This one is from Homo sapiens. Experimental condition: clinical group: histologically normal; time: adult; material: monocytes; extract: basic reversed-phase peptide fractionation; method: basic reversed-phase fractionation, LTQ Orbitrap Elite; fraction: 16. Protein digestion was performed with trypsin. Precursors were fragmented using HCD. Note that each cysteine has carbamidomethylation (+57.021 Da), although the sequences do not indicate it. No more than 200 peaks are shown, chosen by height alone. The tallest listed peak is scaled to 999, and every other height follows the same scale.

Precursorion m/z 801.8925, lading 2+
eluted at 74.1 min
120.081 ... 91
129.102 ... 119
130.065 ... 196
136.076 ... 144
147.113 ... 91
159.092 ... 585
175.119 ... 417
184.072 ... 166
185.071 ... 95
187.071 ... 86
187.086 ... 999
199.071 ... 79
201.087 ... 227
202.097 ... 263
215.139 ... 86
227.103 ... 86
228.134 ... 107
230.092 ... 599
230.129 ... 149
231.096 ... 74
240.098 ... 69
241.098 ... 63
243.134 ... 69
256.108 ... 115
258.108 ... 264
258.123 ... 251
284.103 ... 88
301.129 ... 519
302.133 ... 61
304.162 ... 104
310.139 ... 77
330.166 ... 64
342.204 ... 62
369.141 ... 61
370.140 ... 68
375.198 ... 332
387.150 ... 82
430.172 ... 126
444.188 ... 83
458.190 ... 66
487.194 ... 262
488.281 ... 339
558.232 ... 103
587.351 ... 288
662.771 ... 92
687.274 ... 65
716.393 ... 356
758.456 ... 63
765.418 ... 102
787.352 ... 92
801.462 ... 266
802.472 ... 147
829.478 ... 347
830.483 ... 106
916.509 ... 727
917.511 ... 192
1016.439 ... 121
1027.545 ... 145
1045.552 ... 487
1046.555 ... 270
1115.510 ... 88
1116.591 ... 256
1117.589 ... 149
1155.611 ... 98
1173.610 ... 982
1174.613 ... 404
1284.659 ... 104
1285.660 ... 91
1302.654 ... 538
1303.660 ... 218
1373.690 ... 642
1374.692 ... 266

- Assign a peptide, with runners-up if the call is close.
  * [+43.0058]-WAEGAESLEVLAER, probability 99%

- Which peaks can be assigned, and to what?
  159.092: immonium W; 175.119: y(1)+; 187.071: int(EG); 201.087: int(AE); 202.097: a(1)+; 215.139: int(LE-CO); 230.092: b(1)+; 231.096: b(1)+ iso1; 240.098: int(AEG-H2O); 243.134: int(LE); 258.108: int(AEG); 301.129: b(2)+; 302.133: b(2)+ iso1; 304.162: y(2)+; 330.166: int(ESL); 342.204: int(LEV); 375.198: y(3)+; 387.150: int(EGAE); 430.172: b(3)+; 487.194: b(4)+; 488.281: y(4)+; 558.232: b(5)+; 587.351: y(5)+; 687.274: b(6)+; 716.393: y(6)+; 829.478: y(7)+; 830.483: y(7)+ iso1; 916.509: y(8)+; 917.511: y(8)+ iso1; 1016.439: b(9)+; 1027.545: y(9)-H2O+; 1045.552: y(9)+; 1046.555: y(9)+ iso1; 1115.510: b(10)+; 1116.591: y(10)+; 1117.589: y(10)+ iso1; 1155.611: y(11)-H2O+; 1173.610: y(11)+; 1174.613: y(11)+ iso1; 1302.654: y(12)+; 1303.660: y(12)+ iso1; 1373.690: y(13)+; 1374.692: y(13)+ iso1

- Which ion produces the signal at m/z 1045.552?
  The annotation at m/z 1045.552 is y(9)+, which stands for the last 9 residues (ESLEVLAER), charge 1+.

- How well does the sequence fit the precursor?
  Compared with the calculated m/z (801.8916), the error amounts to +1.2 ppm.

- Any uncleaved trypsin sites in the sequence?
  Missed cleavages: none.

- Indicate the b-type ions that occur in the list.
  b1, b2, b3, b4, b5, b6, b9 and b10.